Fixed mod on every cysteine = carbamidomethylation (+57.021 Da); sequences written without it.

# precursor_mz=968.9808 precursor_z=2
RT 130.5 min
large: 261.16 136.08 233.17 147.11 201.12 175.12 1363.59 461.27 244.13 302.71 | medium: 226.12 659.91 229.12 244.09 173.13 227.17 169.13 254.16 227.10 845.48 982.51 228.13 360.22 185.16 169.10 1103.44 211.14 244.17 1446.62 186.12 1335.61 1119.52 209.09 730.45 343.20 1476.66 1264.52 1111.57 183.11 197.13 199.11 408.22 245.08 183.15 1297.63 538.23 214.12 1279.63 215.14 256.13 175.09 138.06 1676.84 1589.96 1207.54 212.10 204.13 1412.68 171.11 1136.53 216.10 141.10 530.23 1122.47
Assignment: LFYTDWEHDGVITVNK
How sure: confident, 99%
Also possible: none
Theoretical neutral mass: 1935.9367 Da | Error: +5.4 ppm | Share of listed intensity explained: 52% | Source protein: EGF-like domain-containing protein (gldi-2, Q7JP80) | Organism: Caenorhabditis elegans | Measured neutral mass: 1935.947 Da | Order not shown by the fragments: L1-F2, Y3-T4, D5-W6, V14-N15
Peaks accounted for:
mz,ion
136.08,immonium Y
147.11,y1
173.13,int(TV-28)
183.11,int(TV-18)
197.13,int(IT-18)
201.12,int(TV)
215.14,int(IT)
233.17,a2
244.13,y2-17
261.16,b2
343.20,y3-17
360.22,y3
461.27,y4
730.45,y7
845.48,y8
982.51,y9
1111.57,y10
1264.52,b10
1279.63,y11-18
1363.59,b11
1412.68,y12
1476.66,b12

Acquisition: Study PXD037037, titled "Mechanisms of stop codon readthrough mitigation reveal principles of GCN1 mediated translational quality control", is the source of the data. Species in the dataset: Caenorhabditis elegans and Homo sapiens. enzyme=trypsin. For these measurements the instrument was Q Exactive HF and fragmentation was done by HCD.